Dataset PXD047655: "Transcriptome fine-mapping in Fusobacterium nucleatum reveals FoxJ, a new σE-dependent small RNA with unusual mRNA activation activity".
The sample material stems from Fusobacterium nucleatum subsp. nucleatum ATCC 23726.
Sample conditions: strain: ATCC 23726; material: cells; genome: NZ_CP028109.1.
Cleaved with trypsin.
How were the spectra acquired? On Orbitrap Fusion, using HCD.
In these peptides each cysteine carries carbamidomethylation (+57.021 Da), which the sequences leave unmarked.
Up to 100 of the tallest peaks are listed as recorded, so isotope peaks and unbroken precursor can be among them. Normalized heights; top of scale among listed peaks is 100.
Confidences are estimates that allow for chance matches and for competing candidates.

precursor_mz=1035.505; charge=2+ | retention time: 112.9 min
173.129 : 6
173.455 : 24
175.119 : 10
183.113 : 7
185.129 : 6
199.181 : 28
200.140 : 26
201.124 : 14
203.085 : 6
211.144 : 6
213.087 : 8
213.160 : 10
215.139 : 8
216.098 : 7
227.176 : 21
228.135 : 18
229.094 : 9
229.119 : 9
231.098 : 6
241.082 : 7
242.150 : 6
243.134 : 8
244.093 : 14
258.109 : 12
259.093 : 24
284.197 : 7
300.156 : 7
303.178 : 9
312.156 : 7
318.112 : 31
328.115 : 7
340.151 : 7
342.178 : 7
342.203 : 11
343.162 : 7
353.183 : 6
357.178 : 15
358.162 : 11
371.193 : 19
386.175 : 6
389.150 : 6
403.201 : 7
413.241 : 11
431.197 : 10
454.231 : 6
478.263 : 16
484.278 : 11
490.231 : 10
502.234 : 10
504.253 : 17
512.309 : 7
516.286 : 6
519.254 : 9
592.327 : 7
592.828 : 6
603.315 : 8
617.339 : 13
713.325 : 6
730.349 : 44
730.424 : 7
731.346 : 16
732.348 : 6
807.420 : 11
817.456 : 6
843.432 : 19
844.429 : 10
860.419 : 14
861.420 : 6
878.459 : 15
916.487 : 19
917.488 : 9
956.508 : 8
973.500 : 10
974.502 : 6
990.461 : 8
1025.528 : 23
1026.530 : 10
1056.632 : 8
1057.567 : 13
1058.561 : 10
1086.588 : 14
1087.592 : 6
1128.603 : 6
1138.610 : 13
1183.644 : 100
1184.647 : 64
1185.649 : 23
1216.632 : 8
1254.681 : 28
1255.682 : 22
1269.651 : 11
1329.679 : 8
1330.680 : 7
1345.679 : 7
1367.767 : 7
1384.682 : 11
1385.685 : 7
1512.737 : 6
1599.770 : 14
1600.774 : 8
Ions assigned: 175.119 = y1; 231.098 = a2; 241.082 = b2-H2O; 259.093 = b2; 340.151 = b3-H2O; 358.162 = b3; 478.263 = y4; 807.420 = y7; 878.459 = y8; 1025.528 = y9; 1026.530 = y9 13C; 1138.610 = y10; 1269.651 = y11; 1384.682 = y12; 1385.685 = y12 13C; 1512.737 = y13; 1599.770 = y14; 1600.774 = y14 13C
Best hit: EEVLSQDMLFATLDTTTR, 99%
Modified residues: none
Intensity explained: 16%
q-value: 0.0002
Protein's organism: Fusobacterium nucleatum
Precursor neutral mass: 2068.995 Da
Order taken from the database: T12-D14